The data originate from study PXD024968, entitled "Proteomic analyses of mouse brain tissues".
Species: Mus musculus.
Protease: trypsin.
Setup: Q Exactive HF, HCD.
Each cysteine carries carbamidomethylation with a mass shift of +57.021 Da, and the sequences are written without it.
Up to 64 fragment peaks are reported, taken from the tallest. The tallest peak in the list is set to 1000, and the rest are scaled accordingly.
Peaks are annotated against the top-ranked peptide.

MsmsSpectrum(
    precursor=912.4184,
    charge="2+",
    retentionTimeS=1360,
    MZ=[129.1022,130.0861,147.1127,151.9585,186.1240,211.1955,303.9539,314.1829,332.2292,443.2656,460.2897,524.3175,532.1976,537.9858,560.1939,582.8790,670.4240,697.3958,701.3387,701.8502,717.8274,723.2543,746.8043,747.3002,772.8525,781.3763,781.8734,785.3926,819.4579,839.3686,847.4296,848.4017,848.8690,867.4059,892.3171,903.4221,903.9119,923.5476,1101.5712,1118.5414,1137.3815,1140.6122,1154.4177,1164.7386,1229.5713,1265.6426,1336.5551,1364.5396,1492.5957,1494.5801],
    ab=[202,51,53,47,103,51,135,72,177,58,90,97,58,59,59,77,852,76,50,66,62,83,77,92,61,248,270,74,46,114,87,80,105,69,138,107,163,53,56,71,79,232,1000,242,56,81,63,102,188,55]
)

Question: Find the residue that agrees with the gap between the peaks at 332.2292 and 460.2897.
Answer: Observed difference: 128.0605. Matching residue: glutamine (Q). Residue mass: 128.0586.

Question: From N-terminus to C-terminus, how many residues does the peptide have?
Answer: A total of 14 residues.

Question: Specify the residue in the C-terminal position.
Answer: Lysine, written K.

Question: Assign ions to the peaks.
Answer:
1154.4177 b8
670.4240 y6
781.8734 y12++ M+1
781.3763 y12++
129.1022 y1-H2O
1492.5957 b11
332.2292 y3
903.9119 prec-NH3++
839.3686 b13++
903.4221 prec-H2O++
186.1240 int. GK
1364.5396 b10
524.3175 int. PLQGK
747.3002 b11++ M+1
460.2897 y4
723.2543 b5
1137.3815 b8-NH3
746.8043 b11++
314.1829 int. QGK
1336.5551 a10
772.8525 y12-NH3++
560.1939 b4
443.2656 y4-NH3
532.1976 a4
1101.5712 y9
147.1127 y1
923.5476 y8-H2O
130.0861 y1-NH3

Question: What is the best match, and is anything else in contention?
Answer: FDCHYCRDPLQGKK (very high, 99%)